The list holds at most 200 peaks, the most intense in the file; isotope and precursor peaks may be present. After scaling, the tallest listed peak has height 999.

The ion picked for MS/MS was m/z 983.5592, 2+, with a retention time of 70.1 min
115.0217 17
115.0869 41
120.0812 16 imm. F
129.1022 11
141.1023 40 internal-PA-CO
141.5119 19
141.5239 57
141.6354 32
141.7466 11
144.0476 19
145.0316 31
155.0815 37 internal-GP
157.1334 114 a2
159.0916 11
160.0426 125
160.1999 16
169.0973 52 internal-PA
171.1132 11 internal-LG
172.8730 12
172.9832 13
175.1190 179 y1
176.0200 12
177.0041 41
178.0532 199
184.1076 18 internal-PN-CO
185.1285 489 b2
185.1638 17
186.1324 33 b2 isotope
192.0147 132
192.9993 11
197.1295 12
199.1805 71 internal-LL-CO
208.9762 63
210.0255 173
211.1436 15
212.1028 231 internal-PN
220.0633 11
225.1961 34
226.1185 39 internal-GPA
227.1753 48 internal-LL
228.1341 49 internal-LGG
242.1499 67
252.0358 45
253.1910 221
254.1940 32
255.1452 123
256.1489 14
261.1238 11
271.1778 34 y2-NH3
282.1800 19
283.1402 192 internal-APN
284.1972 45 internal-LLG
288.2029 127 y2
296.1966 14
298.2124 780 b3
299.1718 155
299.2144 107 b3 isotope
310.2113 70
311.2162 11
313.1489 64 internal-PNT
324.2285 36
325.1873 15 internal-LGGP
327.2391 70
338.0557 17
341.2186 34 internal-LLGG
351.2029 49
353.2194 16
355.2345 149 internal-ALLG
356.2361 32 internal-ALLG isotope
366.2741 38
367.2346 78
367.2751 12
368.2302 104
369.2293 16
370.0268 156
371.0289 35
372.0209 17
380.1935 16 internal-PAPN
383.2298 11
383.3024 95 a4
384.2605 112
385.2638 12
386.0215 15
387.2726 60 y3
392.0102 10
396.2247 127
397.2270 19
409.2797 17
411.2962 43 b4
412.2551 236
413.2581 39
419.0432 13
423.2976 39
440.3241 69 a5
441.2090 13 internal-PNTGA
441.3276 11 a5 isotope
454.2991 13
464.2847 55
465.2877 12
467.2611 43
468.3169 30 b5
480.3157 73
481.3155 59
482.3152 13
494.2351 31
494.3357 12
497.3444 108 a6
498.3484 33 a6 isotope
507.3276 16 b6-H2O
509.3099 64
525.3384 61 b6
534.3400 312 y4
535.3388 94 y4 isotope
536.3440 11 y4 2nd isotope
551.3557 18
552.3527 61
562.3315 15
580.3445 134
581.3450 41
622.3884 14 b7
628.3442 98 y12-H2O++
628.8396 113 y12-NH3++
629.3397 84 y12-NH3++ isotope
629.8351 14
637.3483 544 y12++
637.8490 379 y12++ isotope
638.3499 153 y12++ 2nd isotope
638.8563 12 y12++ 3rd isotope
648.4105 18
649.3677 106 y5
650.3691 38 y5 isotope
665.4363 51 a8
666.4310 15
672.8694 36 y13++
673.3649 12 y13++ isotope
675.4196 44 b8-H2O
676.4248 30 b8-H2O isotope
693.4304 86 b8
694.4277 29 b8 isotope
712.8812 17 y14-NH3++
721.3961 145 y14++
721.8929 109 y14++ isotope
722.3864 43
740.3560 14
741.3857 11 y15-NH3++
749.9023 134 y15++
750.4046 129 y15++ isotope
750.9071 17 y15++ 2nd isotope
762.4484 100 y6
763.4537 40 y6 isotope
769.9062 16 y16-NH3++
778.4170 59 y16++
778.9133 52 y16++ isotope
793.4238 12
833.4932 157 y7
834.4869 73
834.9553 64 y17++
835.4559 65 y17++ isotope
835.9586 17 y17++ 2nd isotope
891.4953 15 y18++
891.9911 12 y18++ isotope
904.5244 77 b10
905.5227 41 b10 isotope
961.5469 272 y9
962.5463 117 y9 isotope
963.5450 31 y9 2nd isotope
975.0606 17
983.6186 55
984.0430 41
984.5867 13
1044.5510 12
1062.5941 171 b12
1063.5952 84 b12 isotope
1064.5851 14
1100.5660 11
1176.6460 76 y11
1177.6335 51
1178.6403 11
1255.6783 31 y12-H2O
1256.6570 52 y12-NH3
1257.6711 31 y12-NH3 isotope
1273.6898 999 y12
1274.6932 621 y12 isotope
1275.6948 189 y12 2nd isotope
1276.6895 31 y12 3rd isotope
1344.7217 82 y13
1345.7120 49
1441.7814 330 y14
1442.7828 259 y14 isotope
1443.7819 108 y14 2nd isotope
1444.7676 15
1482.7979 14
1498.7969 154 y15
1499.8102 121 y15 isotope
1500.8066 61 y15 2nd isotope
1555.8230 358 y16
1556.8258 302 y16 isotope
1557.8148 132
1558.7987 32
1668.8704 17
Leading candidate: LALLGGPAPNTGAALDFVLR (near certain, 99%)
Modifications: none
Elemental formula: C90H148N24O25
Monoisotopic mass: 1965.1047 Da
Precursor mass error: -0.5 ppm
Measured neutral mass: 1965.104 Da
Residues whose order the peaks leave open: L1-A2

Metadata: The specimen is from Felis catus. The sample: strain: domestic short hair; material: kidney; health: AA amyloidosis with renal failure; setting: animal shelter. Peptides were produced with trypsin as the protease. Mass spectrometer Q Exactive, fragmentation HCD.